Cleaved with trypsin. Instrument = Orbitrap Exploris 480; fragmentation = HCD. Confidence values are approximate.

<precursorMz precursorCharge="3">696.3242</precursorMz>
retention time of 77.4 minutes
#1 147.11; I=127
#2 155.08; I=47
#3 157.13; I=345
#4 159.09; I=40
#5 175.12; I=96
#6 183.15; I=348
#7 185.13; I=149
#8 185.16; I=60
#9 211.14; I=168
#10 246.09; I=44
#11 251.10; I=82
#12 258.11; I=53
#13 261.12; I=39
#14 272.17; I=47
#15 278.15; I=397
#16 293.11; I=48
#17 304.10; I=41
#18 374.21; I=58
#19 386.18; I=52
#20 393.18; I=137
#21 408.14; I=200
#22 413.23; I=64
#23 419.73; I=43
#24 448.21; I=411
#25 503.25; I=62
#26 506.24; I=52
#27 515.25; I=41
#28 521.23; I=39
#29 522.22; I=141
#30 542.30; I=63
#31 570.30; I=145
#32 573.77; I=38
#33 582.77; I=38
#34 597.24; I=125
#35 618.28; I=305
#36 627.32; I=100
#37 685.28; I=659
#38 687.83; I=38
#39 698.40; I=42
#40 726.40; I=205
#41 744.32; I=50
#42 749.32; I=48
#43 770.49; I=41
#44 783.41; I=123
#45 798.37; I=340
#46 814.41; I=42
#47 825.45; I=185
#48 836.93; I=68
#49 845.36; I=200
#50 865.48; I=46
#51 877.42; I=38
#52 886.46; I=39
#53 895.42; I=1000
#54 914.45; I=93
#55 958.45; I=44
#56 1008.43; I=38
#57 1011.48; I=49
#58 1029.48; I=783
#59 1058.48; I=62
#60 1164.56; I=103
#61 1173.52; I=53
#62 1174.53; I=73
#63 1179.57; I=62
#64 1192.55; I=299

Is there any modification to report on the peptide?
No, there is none to report.

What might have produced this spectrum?
1) ALTFHGVGMDYPIYEDMK [0.99]

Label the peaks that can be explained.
{"y1 +K": 147.11, "y2 +M": 278.15, "y3 +D": 393.18, "y4 +E": 522.22, "y5 +Y": 685.28, "y6 +I": 798.37, "y7 +P": 895.42, "y7^2": 448.21, "y8 +Y": 1058.48, "y9 +D": 1173.52, "b2 +AL": 185.13, "b5 +TFH": 570.30, "b6 +G": 627.32, "b7 +V": 726.40, "b8 +G": 783.41, "b9 +M": 914.45, "b10 +D": 1029.48, "b10^2": 515.25, "b11 +Y": 1192.55, "y2-17": 261.12, "y7-18": 877.42, "b10-18": 1011.48, "b10-18^2": 506.24, "b11-18": 1174.53, "a2": 157.13, "a7": 698.40, "a9": 886.46, "a11": 1164.56, "internal PI-28": 183.15, "internal PI": 211.14, "internal YE": 293.11, "internal GMD": 304.10, "internal YPI": 374.21, "internal TFH": 386.18, "internal YED": 408.14, "internal PIYE": 503.25, "internal IYED": 521.23, "internal PIYED": 618.28, "internal PIYEDM": 749.32}

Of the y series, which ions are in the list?
y1, y2, y3, y4, y5, y6, y7, y8 and y9.